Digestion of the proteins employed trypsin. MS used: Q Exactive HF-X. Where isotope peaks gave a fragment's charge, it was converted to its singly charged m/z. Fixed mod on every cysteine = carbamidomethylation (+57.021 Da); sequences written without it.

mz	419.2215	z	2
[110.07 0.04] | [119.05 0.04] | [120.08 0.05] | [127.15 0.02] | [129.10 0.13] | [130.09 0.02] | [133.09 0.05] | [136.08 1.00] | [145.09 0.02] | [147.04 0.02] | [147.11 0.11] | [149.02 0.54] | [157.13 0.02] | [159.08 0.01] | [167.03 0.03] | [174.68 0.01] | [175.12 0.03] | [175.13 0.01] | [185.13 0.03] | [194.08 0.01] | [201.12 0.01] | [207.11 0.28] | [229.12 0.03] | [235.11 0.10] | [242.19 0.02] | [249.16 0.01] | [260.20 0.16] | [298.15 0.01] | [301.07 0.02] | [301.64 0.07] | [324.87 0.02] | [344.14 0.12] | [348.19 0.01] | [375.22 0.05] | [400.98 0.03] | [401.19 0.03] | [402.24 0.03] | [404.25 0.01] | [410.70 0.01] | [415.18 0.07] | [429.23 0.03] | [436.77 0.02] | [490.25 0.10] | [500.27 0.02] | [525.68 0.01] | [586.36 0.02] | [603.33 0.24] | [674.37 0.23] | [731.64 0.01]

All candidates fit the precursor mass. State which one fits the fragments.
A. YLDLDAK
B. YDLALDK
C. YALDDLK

Answer C: YALDDLK. Matching the b and y ions to the spectrum gives 2 for A, 3 for B and 8 for C.

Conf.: high
Peak annotations:
136.08  Y immonium
207.11  a2
603.33  y5
674.37  y6
260.20  y2
129.10  y1-H2O
344.14  internal LDD
147.11  y1
235.11  b2
490.25  y4
415.18  internal ALDD
375.22  y3
229.12  internal LD
185.13  internal AL
157.13  internal AL-CO
242.19  y2-H2O
130.09  y1-NH3
348.19  b3
201.12  internal LD-CO